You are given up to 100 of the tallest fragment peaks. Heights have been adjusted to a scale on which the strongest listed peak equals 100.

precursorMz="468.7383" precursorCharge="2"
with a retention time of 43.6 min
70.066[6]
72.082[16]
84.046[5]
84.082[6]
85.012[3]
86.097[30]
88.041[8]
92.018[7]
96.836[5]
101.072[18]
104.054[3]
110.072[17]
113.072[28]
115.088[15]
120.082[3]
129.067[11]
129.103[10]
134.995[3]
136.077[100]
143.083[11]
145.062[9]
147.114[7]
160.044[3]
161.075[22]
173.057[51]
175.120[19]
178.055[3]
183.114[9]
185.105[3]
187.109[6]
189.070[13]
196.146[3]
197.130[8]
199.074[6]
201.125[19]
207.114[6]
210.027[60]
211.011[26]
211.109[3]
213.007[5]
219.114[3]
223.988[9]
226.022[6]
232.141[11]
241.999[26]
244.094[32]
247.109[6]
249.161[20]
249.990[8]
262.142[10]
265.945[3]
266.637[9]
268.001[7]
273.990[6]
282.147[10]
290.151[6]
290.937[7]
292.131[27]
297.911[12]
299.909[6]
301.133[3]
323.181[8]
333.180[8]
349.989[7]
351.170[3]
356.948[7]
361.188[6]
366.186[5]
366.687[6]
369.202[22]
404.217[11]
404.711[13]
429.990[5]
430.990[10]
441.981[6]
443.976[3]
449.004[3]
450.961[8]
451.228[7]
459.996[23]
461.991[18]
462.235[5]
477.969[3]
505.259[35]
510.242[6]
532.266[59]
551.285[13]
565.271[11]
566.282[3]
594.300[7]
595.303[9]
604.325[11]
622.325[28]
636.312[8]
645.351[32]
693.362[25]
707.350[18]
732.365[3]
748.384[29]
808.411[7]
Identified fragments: y1 +R at 175.120 | y2 +G at 232.141 | y3 +H at 369.202 | y4 +Y at 532.266 | y4^2 at 266.637 | y5 +I at 645.351 | y5^2 at 323.181 | y6 +Y at 808.411 | y6^2 at 404.711 | b2 +GA at 129.067 | b3 +Y at 292.131 | a2 at 101.072 | immonium L/I at 86.097 | immonium H at 110.072 | immonium Y at 136.077
First choice: GAYIYHGR (confidence 99%)
PTMs: none; Calculated monoisotopic mass: 935.4613 Da; Share of listed intensity explained: 30%; Observed mass: 935.462 Da; Residues whose order the peaks leave open: G1-A2

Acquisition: Peptides were generated by digestion with trypsin. Acquired on Q Exactive.